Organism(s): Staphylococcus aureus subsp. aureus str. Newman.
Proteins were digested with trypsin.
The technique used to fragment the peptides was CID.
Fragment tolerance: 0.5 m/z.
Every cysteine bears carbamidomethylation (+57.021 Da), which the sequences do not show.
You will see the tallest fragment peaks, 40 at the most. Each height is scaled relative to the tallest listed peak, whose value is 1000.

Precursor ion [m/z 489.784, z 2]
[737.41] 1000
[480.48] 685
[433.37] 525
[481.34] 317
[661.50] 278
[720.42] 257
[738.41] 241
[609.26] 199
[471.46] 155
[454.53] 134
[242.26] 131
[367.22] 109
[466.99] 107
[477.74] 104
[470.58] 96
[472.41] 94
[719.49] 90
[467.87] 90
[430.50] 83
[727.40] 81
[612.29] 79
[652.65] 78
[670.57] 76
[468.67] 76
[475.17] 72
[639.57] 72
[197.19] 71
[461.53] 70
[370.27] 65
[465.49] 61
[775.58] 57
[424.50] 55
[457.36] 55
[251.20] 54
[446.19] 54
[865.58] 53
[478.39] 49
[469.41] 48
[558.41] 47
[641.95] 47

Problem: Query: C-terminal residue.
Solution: That is lysine (K).

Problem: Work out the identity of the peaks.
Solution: 367.22 = y3; 480.48 = y4; 609.26 = y5; 737.41 = y6; 865.58 = y7; 433.37 = y7^2; 242.26 = b2; 370.27 = b3; 612.29 = b5; 775.58 = b6; 719.49 = y6-H2O; 720.42 = y6-NH3; 738.41 = y6 13C

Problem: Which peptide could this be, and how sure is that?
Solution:
1) IKQELYGK	99%

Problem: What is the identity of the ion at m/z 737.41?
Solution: You are looking at y6 at m/z 737.41, which corresponds to the last 6 residues (QELYGK), charge 1+.

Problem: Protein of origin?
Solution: Glycerol-3-phosphate cytidylyltransferase (tagD, A0A0H3KBB7), residues 122 to 129.

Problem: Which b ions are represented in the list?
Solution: b2, b3, b5 and b6.

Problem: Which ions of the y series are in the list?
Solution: y3, y4, y5, y6 and y7.